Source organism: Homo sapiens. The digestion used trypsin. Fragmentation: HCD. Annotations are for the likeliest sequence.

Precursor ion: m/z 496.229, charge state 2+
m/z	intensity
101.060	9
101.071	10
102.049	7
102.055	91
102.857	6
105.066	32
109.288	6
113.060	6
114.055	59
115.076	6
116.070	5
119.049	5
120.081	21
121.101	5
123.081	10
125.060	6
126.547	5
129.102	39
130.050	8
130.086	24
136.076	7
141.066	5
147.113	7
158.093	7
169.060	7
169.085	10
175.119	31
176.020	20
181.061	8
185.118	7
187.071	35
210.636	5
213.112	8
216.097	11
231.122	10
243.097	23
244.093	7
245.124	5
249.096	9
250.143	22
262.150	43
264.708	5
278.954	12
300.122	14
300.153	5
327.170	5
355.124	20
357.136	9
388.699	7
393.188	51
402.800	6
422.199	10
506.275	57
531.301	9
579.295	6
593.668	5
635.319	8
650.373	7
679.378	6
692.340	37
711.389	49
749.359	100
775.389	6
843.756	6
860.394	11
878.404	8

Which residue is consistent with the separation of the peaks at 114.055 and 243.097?
The interval measures 129.042 and matches glutamate (E), residue mass 129.043.

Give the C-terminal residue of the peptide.
Arginine, symbol R.

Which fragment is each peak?
175.12	y1
262.15	y2
393.19	y3
506.28	y4
635.32	y5
692.34	y6
749.36	y7
878.40	y8
114.06	b1
243.10	b2
300.12	b3
357.14	b4
158.09	y1-NH3
245.12	y2-NH3
860.39	y8-H2O
169.06	EG-H2O internal
187.07	EG internal
244.09	EGG internal
300.15	GEL internal
102.06	E immonium

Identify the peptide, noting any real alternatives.
(+42.01)-AEGGELMSR (prob. 99%)